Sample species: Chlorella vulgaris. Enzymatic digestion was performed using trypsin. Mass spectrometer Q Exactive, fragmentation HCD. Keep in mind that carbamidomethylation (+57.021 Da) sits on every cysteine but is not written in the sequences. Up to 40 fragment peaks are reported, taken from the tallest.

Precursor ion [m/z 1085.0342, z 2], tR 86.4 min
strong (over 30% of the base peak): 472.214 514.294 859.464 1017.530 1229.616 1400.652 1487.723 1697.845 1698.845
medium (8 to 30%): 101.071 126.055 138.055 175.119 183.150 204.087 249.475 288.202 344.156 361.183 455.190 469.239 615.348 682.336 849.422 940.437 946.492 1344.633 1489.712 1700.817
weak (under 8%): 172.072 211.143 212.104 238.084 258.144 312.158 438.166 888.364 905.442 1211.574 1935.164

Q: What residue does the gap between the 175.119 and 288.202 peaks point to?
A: The distance between the peaks is 113.083, which fits the residue mass of leucine or isoleucine (L/I), 113.084.

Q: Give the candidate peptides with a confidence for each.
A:
1. ATGNQPISGNPDASPFTPELR, probability 0.99

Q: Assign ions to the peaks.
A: 101.071 (imm(Q)), 172.072 (internal GN), 175.119 (y1), 183.150 (internal PI-CO), 211.143 (internal PI), 212.104 (b3-H2O), 258.144 (internal ISG), 288.202 (y2), 344.156 (b4), 455.190 (b5-NH3), 469.239 (internal PISGN), 472.214 (b5), 514.294 (y4), 615.348 (y5), 849.422 (y16++), 859.464 (y7), 940.437 (b10), 946.492 (y8), 1017.530 (y9), 1229.616 (y11), 1487.723 (y14), 1697.845 (y16), 1698.845 (y16 iso1)